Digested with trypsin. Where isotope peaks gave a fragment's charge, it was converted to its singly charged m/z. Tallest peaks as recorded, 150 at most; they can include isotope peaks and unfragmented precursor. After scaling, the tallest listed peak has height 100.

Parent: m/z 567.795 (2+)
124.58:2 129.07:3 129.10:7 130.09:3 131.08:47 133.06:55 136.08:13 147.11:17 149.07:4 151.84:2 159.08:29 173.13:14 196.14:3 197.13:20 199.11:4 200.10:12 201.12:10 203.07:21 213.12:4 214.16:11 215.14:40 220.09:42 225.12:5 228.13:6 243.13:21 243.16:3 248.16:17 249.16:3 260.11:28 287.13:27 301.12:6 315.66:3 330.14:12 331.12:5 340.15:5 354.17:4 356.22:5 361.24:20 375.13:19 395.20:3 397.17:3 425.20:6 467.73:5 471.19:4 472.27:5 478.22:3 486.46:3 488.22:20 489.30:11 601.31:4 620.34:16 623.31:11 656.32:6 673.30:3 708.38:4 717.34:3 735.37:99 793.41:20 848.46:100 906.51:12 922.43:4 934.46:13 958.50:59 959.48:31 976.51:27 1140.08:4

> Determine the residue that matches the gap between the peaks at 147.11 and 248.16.
Gap of 101.05 observed, consistent with residue mass 101.05 for threonine (T).

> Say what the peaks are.
| m/z | ion |
|---|---|
| 147.11 | y1 +K |
| 248.16 | y2 +T |
| 361.24 | y3 +I |
| 489.30 | y4 +Q |
| 620.34 | y5 +M |
| 735.37 | y6 +D |
| 848.46 | y7 +I |
| 976.51 | y8 +Q |
| 159.08 | b2 +SA |
| 287.13 | b3 +Q |
| 129.10 | y1-H2O |
| 130.09 | y1-NH3 |
| 472.27 | y4-NH3 |
| 958.50 | y8-H2O |
| 959.48 | y8-NH3 |
| 131.08 | a2 |
| 197.13 | IT-H2O internal |
| 200.10 | AQ internal |
| 215.14 | IT internal |
| 260.11 | MQ internal |
| 375.13 | DMQ internal |
| 488.22 | QIDM internal |
| 249.16 | y2 isotope |

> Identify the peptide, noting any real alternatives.
  SAQIDMQITK (99%)

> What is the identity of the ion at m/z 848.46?
It is y7 at m/z 848.46: the last 7 residues (IDMQITK), charge 1+.

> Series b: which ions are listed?
b2 and b3.